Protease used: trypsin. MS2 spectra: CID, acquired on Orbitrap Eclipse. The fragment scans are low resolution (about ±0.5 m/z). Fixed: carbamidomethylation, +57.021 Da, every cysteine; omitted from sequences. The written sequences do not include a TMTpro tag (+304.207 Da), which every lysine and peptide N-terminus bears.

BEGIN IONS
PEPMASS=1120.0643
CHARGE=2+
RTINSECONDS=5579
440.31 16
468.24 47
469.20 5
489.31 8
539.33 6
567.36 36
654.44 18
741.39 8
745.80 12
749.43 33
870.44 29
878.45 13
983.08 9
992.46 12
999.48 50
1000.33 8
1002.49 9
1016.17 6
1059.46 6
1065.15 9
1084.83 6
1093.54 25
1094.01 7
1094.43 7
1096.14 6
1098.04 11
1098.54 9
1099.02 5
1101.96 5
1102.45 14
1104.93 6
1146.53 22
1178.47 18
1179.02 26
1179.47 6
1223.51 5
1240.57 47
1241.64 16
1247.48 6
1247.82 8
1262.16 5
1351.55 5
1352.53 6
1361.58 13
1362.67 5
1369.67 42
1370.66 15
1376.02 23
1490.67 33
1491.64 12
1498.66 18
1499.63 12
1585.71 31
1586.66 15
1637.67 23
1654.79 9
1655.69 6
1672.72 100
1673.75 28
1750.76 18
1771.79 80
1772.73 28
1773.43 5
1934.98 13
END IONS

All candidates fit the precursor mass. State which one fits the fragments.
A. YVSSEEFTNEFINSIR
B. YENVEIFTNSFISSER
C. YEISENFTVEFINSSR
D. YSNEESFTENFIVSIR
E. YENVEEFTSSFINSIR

YVSSEEFTNEFINSIR, listed as A. Matching the b and y ions to the spectrum gives 23 for A, 2 for B, 2 for C, 5 for D and 7 for E.

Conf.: 0.99
Annotation: a1 (440.31); b1 (468.24); b1 13C (469.20); y4 (489.31); a2 (539.33); b2 (567.36); b3 (654.44); b4 (741.39); y6 (749.43); b5 (870.44); y7 (878.45); y8 (992.46); b6 (999.48); b6 13C (1000.33); y9 (1093.54); b7 (1146.53); y10-NH3 (1223.51); y10 (1240.57); y10 13C (1241.64); b8 (1247.48); y11-H2O (1351.55); y11-NH3 (1352.53); b9 (1361.58); b9 13C (1362.67); y11 (1369.67); y11 13C (1370.66); b10 (1490.67); b10 13C (1491.64); y12 (1498.66); y12 13C (1499.63); y13 (1585.71); y13 13C (1586.66); b11 (1637.67); y14-H2O (1654.79); y14 (1672.72); y14 13C (1673.75); b12 (1750.76); y15 (1771.79); y15 13C (1772.73)